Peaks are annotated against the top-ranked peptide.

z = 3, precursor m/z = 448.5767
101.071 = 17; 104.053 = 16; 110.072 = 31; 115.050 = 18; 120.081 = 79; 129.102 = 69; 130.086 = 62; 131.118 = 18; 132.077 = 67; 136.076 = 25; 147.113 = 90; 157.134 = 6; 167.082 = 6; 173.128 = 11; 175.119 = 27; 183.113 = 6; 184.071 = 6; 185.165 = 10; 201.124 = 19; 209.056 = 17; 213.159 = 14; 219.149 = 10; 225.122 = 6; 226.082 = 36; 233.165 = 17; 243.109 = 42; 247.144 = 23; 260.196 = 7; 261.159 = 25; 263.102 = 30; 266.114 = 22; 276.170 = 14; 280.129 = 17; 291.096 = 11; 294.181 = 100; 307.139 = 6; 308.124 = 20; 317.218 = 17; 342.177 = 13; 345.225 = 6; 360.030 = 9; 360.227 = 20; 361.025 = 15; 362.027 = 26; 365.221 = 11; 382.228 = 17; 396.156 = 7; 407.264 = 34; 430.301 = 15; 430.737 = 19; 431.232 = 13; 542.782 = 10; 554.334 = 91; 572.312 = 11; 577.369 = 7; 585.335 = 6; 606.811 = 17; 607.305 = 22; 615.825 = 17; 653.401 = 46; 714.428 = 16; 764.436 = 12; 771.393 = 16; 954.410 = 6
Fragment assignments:
immonium Q: 101.071
immonium M: 104.053
immonium H: 110.072
immonium F: 120.081
y1-H2O: 129.102
y1-NH3: 130.086
y1: 147.113
b2-NH3: 225.122
y2: 260.196
y3: 317.218
y4: 430.301
y9-H2O^2+: 542.782
y5: 577.369
y10-H2O^2+: 606.811
y10-NH3^2+: 607.305
y6: 714.428
Peptide: IQEMQHFLGLK [99%]
Calculated monoisotopic mass: 1342.7067 Da
Precursor mass error: +1.1 ppm
Share of listed intensity explained: 32%
Taxon: Homo sapiens
Residues the ladder does not order: I1-Q5
Likely also present: NQVFLFK (2+, m/z 448.26): b2 243.109, y2 294.181, b3 342.177, y3 407.264, y4 554.334, y5 653.401

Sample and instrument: The sample material stems from Homo sapiens. The sample: material: tumor tissue; clinical group: adamantinomatous craniopharyngioma. Digestion: trypsin. MS/MS on Q Exactive Plus, fragmentation by HCD.